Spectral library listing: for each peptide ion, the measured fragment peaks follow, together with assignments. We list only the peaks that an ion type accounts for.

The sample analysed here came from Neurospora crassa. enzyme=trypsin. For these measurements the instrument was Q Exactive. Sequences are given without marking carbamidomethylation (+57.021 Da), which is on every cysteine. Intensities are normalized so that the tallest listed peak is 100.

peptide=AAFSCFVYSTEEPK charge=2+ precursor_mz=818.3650
115.087 9 "a2+"
120.081 100 "F immonium"
129.103 16 "y1-H2O+"
130.087 5 "y1-NH3+"
133.043 13 "C(cam) immonium"
136.076 18 "Y immonium"
143.082 14 "b2+"
147.113 10 "y1+"
207.114 7 "internal FS-CO"
219.113 5 "internal AF"
226.156 9 "y2-H2O+"
235.109 9 "internal FS"
235.145 14 "internal VY-CO"
244.166 43 "y2+"
248.070 10 "internal SC"
263.140 22 "internal VY"
280.112 6 "internal CF-CO"
290.151 7 "b3+"
306.146 4 "internal AFS"
308.107 6 "internal CF"
355.199 14 "y3-H2O+"
359.172 5 "b4-H2O+"
373.208 5 "y3+"
377.128 11 "internal FSC-H2O"
377.183 5 "b4+"
395.139 9 "internal FSC"
407.175 6 "internal CFV"
502.253 5 "y4+"
603.302 7 "y5+"
690.333 16 "y6+"
853.398 24 "y7+"
952.467 14 "y8+"
1099.527 10 "y9+"
Certainty: highly likely, 90%

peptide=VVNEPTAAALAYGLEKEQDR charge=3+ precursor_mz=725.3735
101.072 17 "Q immonium"
102.056 16 "E immonium"
136.076 50 "Y immonium"
171.150 100 "a2+"
175.120 72 "y1+"
199.145 42 "b2+"
214.119 23 "internal AAA"
252.135 29 "internal PTA-H2O"
256.168 15 "internal AAL"
270.146 22 "internal PTA"
313.188 36 "b3+"
341.186 22 "internal PTAA"
412.222 20 "internal PTAAA"
675.340 22 "y5+"
804.395 14 "y6+"
866.948 16 "y16++"
974.495 38 "y8+"
1137.559 36 "y9+"
1208.602 40 "y10+"
1321.684 17 "y11+"
1392.721 15 "y12+"
Certainty: almost certain, 99%

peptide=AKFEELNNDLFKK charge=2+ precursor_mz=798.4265
120.081 15 "F immonium"
129.103 100 "y1-H2O+"
130.087 7 "y1-NH3+"
147.113 9 "y1+"
183.114 2 "b2-NH3+"
200.140 10 "b2+"
258.182 10 "y2-NH3+"
275.208 5 "y2+"
347.208 4 "b3+"
422.276 2 "y3+"
457.204 2 "internal LNND"
535.361 3 "y4+"
878.466 3 "y7+"
991.550 2 "y8+"
1120.592 2 "y9+"
1249.619 2 "y10+"
1396.695 3 "y11+"
Certainty: almost certain, 99%